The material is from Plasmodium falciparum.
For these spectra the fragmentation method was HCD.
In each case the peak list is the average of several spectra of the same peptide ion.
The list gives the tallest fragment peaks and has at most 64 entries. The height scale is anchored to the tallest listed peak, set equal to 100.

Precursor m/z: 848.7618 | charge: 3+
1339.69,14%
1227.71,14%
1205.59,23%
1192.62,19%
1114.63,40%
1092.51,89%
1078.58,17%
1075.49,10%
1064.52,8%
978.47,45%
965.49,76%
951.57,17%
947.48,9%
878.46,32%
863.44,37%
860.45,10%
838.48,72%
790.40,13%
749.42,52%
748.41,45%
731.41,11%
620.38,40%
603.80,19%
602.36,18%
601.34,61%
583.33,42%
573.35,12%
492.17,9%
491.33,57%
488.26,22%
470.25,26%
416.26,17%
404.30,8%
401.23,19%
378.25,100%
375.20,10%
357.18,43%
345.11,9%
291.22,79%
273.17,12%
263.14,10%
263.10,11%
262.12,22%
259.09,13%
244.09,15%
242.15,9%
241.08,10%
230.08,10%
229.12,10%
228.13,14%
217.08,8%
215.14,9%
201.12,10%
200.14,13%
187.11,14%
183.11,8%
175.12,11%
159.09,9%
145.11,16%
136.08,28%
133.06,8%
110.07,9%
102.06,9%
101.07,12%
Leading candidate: [iTRAQ4plex]-QQSLFDDNIFNLSEEELSK[iTRAQ4plex] (confidence 99%)
PTMs: an iTRAQ 4-plex tag on the N-terminus and an iTRAQ 4-plex tag on K19 | Theoretical neutral mass: 2543.2635 Da | Intensity explained: 75%
What each peak is: 101.07 is Imm-Q, 102.06 is Imm-E, 145.11 is whole tag, 183.11 is SL-18 internal, 200.14 is NI-28 internal, 201.12 is SL internal, 217.08 is SE internal, 228.13 is NI internal, 230.08 is DN internal, 241.08 is EE-18 internal, 259.09 is EE internal, 262.12 is FN internal, 263.10 is FD internal, 273.17 is b1, 291.22 is y1, 345.11 is DDN internal, 375.20 is NIF internal, 378.25 is y2, 401.23 is b2, 470.25 is b3-18, 488.26 is b3, 491.33 is y3, 492.17 is FDDN internal, 573.35 is a4, 583.33 is b4-18, 601.34 is b4, 602.36 is y4-18, 620.38 is y4, 748.41 is b5, 749.42 is y5, 860.45 is y6-18, 863.44 is b6, 878.46 is y6, 947.48 is y7-18, 965.49 is y7, 978.47 is b7, 1064.52 is a8, 1075.49 is b8-17, 1078.58 is y8, 1092.51 is b8, 1192.62 is y9, 1205.59 is b9, 1339.69 is y10